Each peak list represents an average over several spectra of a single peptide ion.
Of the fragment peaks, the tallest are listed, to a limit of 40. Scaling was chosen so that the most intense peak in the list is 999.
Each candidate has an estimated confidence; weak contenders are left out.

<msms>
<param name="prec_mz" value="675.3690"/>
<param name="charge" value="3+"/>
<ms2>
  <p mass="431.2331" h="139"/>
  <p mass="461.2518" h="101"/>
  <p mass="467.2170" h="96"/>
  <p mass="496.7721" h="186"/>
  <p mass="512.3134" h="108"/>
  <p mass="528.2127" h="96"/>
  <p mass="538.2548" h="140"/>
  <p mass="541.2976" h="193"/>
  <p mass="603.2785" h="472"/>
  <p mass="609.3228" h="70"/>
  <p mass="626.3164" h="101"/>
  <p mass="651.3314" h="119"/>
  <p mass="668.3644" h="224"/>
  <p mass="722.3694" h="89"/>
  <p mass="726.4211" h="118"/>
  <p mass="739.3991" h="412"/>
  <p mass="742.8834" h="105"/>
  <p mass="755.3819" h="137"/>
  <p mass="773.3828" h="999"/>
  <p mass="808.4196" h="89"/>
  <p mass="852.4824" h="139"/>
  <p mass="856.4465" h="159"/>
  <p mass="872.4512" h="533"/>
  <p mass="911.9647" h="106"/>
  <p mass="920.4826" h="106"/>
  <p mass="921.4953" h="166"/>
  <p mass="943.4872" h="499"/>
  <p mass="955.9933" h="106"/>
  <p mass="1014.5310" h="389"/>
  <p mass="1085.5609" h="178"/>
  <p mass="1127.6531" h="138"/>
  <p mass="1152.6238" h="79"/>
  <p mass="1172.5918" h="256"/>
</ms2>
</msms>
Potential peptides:
  IAQGGLQALSAAAVVAGDHFK - 0.99
PTMs: none; Molecular formula: C90H146N26O27; Calculated mass: 2023.0851 Da; Cleavages seen: 14 of 20
Ion assignments: y3 at 431.2331 | y5 at 603.2785 | b7-NH3 at 651.3314 | b7 at 668.3644 | b8-NH3 at 722.3694 | b8 at 739.3991 | y15++ at 742.8834 | y7 at 773.3828 | b9 at 852.4824 | y18++ at 856.4465 | y8 at 872.4512 | y19-NH3++ at 911.9647 | y19++ at 920.4826 | b10-H2O at 921.4953 | y9 at 943.4872 | y20++ at 955.9933 | y10 at 1014.5310 | y11 at 1085.5609 | b13 at 1152.6238 | y12 at 1172.5918

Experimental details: Organism(s): Zea mays. Fragmentation | CID.